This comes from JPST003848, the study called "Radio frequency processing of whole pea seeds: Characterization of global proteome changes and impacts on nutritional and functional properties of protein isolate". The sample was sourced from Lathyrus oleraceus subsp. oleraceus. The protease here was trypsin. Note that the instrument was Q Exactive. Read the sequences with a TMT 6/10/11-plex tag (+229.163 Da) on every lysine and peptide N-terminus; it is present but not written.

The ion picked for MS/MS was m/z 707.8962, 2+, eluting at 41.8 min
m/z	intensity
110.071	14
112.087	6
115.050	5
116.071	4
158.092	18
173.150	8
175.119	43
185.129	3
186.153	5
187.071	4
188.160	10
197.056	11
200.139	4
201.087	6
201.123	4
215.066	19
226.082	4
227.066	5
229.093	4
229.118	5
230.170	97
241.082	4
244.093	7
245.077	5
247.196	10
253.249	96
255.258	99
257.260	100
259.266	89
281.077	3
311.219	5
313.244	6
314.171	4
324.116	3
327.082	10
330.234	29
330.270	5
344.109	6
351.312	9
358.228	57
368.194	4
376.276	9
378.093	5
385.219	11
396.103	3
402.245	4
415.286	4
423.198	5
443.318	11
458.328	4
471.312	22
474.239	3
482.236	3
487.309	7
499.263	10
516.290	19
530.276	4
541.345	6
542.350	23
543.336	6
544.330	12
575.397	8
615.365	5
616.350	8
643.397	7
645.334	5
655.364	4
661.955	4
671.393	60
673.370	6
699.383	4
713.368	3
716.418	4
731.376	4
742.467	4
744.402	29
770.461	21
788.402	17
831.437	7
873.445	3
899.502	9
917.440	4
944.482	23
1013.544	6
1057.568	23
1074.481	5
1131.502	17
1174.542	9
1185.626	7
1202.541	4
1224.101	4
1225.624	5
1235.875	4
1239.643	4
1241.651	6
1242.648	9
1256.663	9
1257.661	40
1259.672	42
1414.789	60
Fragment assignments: 230.170 (intact tag) | 671.393 (b4) | 1414.789 (precursor) | 358.228 (b1) | 175.119 (y1) | 330.234 (a1) | 744.402 (y6) | 1057.568 (y9) | 542.350 (b3) | 944.482 (y8) | 471.312 (b2) | 770.461 (b5) | 516.290 (y4) | 158.092 (y1-NH3) | 443.318 (a2) | 385.219 (y3-NH3) | 499.263 (y4-NH3) | 899.502 (b6) | 643.397 (a4) | 112.087 (Imm-R-NH3) | 1013.544 (b7) | 645.334 (y5) | 402.245 (y3) | 314.171 (int(IAE)) | 699.383 (precursor-NH3++) | 742.467 (a5) | 873.445 (y7)
Candidates, best first:
1. QIAEVENNLR [0.99]
PTMs: only the fixed ones; Chemical formula: C57[13C]4H104N17[15N]O20; Calculated mass: 1413.7779 Da; Intensity explained: 41%; Bonds covered: 8 of 9; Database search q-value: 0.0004; Neutral mass: 1413.778 Da; Order not fixed by the main ion series: N8-L9